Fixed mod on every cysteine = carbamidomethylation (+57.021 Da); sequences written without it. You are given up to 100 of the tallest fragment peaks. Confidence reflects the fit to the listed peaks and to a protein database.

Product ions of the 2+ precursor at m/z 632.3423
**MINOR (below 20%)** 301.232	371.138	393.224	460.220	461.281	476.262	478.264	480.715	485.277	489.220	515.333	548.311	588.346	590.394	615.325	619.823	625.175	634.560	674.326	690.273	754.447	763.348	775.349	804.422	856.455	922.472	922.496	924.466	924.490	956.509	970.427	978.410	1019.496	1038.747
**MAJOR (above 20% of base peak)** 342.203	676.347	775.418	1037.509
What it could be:
* LLDFVEAGMIR (confident)
Theoretical neutral mass: 1262.6693 Da; Error: +0.6 ppm; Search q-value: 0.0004; From protein: RNA helicase (CHLRE_06g291150v5, A0A2K3DQE6); Taxon: Chlamydomonas reinhardtii; Residues the ladder does not order: E6-A7, G8-R11
Fragment ions: 342.20 = b3, 476.26 = y4, 588.35 = b5, 676.35 = y6, 775.42 = y7, 922.47 = y8, 1019.50 = y9-H2O, 1037.51 = y9

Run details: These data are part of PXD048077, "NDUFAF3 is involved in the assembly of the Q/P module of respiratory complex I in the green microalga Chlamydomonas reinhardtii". Derived from Chlamydomonas reinhardtii. Sample details: material: purified mitochondria; extract: immunoprecipitation eluate. For digestion, trypsin was used. Recorded on Q Exactive.